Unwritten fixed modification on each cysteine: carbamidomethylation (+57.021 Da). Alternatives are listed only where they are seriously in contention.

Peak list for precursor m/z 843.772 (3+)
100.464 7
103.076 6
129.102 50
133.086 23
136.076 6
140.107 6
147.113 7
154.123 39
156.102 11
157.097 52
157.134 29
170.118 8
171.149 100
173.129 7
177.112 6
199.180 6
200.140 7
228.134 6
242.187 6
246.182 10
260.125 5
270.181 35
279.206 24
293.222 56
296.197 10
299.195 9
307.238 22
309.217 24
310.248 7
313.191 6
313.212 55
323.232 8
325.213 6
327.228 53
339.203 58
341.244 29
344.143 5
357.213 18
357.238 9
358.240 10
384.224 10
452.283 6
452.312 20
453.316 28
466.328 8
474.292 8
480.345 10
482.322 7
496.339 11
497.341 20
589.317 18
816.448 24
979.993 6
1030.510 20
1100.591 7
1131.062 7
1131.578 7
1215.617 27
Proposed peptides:
1. [Carbamyl]-LISLTSALDDNKDGNINIDDLVK (90%)
Modified residues: carbamylation on the N-terminus
Elemental formula: C107H181N29O41
Monoisotopic mass: 2528.2970 Da
Bonds covered: 12 of 22
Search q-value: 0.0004
From protein: Mitochondrial proton/calcium exchanger protein (Letm1, Q9Z2I0)
Species: Mus musculus
Neutral mass: 2528.294 Da
Residues the ladder does not order: S6-K12, G14-I16, N17-I18, D20-L21
Fragment matches: 129.102 a1, 147.113 y1, 157.097 b1, 242.187 a2, 246.182 y2, 260.125 TSA internal, 270.181 b2, 339.203 b3-H2O, 344.143 LDD internal, 357.213 b3, 452.283 b4-H2O, 474.292 y4, 589.317 y5, 816.448 y7, 979.993 y18++, 1030.510 y19++, 1100.591 y10, 1215.617 y11

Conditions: The analysed material came from Mus musculus. Biotinylated probe pulldowns from NIH3T3 cell lysates; on-bead reduction, alkylation and trypsin digestion; C18 stage-tip desalting; TMT6/TMT10 labelling or label-free; Orbitrap Eclipse with real-time search and Q Exactive HF. The sample: strain: NIH3T3; material: cell lysate; extract: biotinylated 20(S)-hydroxycholesterol probe pulldown. Proteolytic enzyme: trypsin. Ions fragmented via HCD.